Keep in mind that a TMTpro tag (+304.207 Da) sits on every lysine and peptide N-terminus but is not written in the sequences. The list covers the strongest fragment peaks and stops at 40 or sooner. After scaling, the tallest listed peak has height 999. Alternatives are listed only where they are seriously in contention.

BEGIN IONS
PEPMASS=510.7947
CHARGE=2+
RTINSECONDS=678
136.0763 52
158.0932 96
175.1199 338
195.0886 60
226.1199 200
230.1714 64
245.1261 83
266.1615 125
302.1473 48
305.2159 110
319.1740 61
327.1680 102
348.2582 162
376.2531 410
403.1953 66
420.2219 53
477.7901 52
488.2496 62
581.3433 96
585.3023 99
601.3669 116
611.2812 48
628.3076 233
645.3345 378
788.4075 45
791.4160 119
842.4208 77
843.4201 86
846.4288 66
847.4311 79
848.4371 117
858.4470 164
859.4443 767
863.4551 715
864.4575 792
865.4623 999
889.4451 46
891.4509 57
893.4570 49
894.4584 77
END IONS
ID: APQTGSR
Est. probability: 98%
Mods: only the fixed ones; Elemental formula: C36[13C]7H74N12[15N]2O14; Calculated mass: 1019.5684 Da; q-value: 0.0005; Protein: Wolframin (Wfs1, P56695)
Ion assignments:
m/z 175.1199: y1
m/z 319.1740: y3
m/z 420.2219: y4
m/z 645.3345: y6
m/z 376.2531: b1
m/z 601.3669: b3
m/z 158.0932: y1-NH3
m/z 245.1261: y2-NH3
m/z 302.1473: y3-NH3
m/z 403.1953: y4-NH3
m/z 628.3076: y6-NH3
m/z 348.2582: a1
m/z 327.1680: internal PQT
m/z 305.2159: intact tag

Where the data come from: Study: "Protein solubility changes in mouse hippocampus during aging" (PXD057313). Sample species: Mus musculus. Conditions of this sample: run type: fraction series; material: hippocampus; fraction: 27. Peptides were generated by digestion with trypsin. Fragmentation was carried out by HCD, with Orbitrap Exploris 480 as the instrument.